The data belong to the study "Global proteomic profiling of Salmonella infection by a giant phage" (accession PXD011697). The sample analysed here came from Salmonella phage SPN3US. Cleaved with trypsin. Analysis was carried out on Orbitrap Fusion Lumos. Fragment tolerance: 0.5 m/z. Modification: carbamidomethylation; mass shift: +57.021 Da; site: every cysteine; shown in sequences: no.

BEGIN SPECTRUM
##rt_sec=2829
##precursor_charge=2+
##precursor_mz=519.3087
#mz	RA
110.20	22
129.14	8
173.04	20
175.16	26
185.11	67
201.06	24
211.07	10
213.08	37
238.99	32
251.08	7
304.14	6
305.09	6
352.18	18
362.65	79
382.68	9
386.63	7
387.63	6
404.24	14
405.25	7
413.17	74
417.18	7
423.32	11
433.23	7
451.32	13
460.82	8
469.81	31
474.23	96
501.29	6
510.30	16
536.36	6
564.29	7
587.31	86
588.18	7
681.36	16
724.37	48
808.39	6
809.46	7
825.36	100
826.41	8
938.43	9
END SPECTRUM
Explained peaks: 175.16 = y1 | 304.14 = y2 | 417.18 = y3 | 474.23 = y4 | 587.31 = y5 | 724.37 = y6 | 362.65 = y6²⁺ | 825.36 = y7 | 413.17 = y7²⁺ | 938.43 = y8 | 469.81 = y8²⁺ | 213.08 = b2 | 451.32 = b4 | 564.29 = b5 | 808.39 = y7-NH3 | 404.24 = y7-H2O²⁺ | 460.82 = y8-H2O²⁺ | 433.23 = b4-H2O | 185.11 = a2 | 536.36 = a5 | 423.32 = b8-H2O²⁺ or a4 | 510.30 = precursor-H2O²⁺ | 110.20 = imm. H | 588.18 = y5 iso1 | 826.41 = y7 iso1
Putative IDs: {"VLTHLGLER": "99%"}
Monoisotopic mass: 1036.6029 Da | Cleavages seen: 8 of 8 | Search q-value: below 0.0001 | Residues whose order the peaks leave open: none